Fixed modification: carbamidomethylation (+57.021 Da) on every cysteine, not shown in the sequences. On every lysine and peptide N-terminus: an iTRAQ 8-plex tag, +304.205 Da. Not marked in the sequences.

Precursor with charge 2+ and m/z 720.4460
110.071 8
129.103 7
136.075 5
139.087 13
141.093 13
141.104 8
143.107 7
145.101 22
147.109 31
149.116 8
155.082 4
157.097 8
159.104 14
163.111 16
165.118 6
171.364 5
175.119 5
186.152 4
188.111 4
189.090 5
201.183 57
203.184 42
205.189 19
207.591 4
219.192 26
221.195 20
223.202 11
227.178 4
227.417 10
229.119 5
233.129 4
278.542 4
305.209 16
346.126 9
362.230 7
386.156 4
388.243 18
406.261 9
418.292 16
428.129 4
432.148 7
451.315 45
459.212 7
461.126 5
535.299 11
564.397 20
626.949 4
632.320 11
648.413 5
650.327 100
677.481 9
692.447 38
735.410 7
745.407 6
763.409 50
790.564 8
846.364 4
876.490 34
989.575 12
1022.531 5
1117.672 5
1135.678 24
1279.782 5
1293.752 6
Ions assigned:
* 305.209 = intact tag
* 406.261 = b1
* 451.315 = y1
* 535.299 = b2
* 564.397 = y2
* 632.320 = b3-H2O
* 650.327 = b3
* 677.481 = y3
* 735.410 = a4
* 763.409 = b4
* 790.564 = y4
* 876.490 = b5
* 989.575 = b6
Leading candidate: TEDIIIK - 65%; or TEDILLK - 35%
Leucine and isoleucine cannot be told apart here.

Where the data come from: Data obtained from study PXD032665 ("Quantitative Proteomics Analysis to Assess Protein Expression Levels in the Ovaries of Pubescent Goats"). Origin (species): Capra hircus. Recorded for this sample: strain: Anhui white goat; material: ovary; itraq mix: prepubertal and pubertal ovaries. The sample was digested using trypsin. Spectra from Q Exactive HF.